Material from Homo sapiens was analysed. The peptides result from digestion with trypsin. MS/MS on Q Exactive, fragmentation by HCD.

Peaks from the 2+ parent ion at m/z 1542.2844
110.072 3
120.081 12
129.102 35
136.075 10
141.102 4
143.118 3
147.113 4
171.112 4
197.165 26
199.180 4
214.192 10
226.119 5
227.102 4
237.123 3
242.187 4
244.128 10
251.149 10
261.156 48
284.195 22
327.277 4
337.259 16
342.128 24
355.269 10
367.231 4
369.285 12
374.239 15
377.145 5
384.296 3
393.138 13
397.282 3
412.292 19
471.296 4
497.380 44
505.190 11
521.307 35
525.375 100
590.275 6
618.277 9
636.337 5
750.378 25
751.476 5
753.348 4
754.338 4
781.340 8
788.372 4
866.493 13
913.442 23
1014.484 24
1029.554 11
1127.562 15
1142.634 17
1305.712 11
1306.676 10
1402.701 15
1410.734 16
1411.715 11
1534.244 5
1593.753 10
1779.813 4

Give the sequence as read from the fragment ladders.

Precursor (2+) at m/z 1542.2844: neutral mass 3082.554 Da.

y ions, from the C-terminus, starting at water plus a proton (19.018):
y1 147.113: +128.095 = K
y2 261.156: +114.043 = N
y3 374.239: +113.083 = L/I
y4 521.307: +147.068 = F
y5 636.337: +115.030 = D
y6 750.378: +114.041 = N
y7 913.442: +163.064 = Y
y8 1014.484: +101.042 = T
y9 1127.562: +113.078 = L/I
y? 1593.753: +466.191 = a gap, not read here
From the final y ion to the whole peptide (MH+): 1489.81 = a gap, not read here

b ions in order from the N-terminus, measured from a proton (1.007):
b2 242.187: +241.180 = a gap, perhaps K + L/I
b3 355.269: +113.082 = L/I
b4 412.292: +57.023 = G
b5 525.375: +113.083 = L/I
b7 751.476: +226.101 = a gap, perhaps E + P
b8 866.493: +115.017 = D
b9 1029.554: +163.061 = Y
b10 1142.634: +113.080 = L/I
b11 1305.712: +163.078 = Y

The complement of y 1593.753 lies 185.10 from b 1305.712: a gap, perhaps G + K

So far the sequence reads <241.180>LGL<226.101>DYLY<185.10><466.191>LTYNDFLNK, with masses in place of the unread parts. Each L may be isoleucine.

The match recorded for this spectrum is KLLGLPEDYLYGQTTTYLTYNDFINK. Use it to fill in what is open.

KL weighs 241.179, for the gap of 241.180.
PE weighs 226.095, for the gap of 226.101.
GQ weighs 185.080, for the gap of 185.10.
TTTY weighs 466.206, for the gap of 466.191.
Calculated mass 3082.554 Da; observed 3082.554 Da.

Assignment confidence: near certain, 99%
Peak annotations: {"F immonium": 120.08, "y1-18": 129.10, "Y immonium": 136.08, "int(LG-28)": 143.12, "y1": 147.11, "int(LG)": 171.11, "a2": 214.19, "int(PE)": 227.10, "b2": 242.19, "y2-17": 244.13, "y2": 261.16, "int(LLG)": 284.20, "a3": 327.28, "b3-18": 337.26, "int(PED)": 342.13, "b3": 355.27, "y3": 374.24, "int(NDF)": 377.15, "a4": 384.30, "int(YND)": 393.14, "int(LLGL)": 397.28, "b4": 412.29, "a5": 497.38, "int(PEDY)": 505.19, "y4": 521.31, "b5": 525.38, "int(PEDYL)": 618.28, "y5": 636.34, "y6": 750.38, "b7": 751.48, "int(PEDYLY)": 781.34, "b8": 866.49, "y7": 913.44, "y8": 1014.48, "b9": 1029.55, "y9": 1127.56, "b10": 1142.63, "b11": 1305.71, "y13": 1593.75}